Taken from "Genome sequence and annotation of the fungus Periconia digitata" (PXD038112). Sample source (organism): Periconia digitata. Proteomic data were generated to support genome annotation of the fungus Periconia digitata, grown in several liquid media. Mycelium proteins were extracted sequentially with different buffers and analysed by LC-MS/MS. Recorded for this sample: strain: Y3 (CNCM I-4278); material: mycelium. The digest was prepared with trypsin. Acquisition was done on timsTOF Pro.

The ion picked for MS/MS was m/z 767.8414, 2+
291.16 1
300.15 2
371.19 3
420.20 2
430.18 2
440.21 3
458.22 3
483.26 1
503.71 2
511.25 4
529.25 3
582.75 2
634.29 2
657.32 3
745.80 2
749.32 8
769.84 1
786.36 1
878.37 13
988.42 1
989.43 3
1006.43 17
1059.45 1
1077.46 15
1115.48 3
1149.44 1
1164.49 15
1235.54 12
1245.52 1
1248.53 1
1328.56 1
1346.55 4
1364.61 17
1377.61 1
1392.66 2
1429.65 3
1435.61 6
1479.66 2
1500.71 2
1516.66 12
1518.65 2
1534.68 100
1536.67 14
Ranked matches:
1. VAEASAQEDDVEGSK, probability 99%
Modifications: none; Formula: C61H99N17O29; Precursor error: -7.3 ppm; Explained intensity: 82%; Cleavages seen: 11 of 14; Protein: Zinc finger ZPR1-type domain-containing protein (PDIGIT_LOCUS540, A0A9W4U1Z1); Protein positions: 18-32; Precursor neutral mass: 1533.668 Da; Residues the ladder does not order: D10-V11, G13-K15
Identified fragments:
y3 291.16
y4 420.20
y6 634.29
y7 749.32
y8 878.37
y9 1006.43
y9(2+) 503.71
y10 1077.46
y11 1164.49
y11(2+) 582.75
y12 1235.54
y13 1364.61
y14 1435.61
b3 300.15
b4 371.19
b5 458.22
b6 529.25
b7 657.32
b8 786.36
b11 1115.48
y9-H2O 988.42
y10-H2O 1059.45
y13-H2O 1346.55
b5-H2O 440.21
b6-H2O 511.25
precursor 1534.68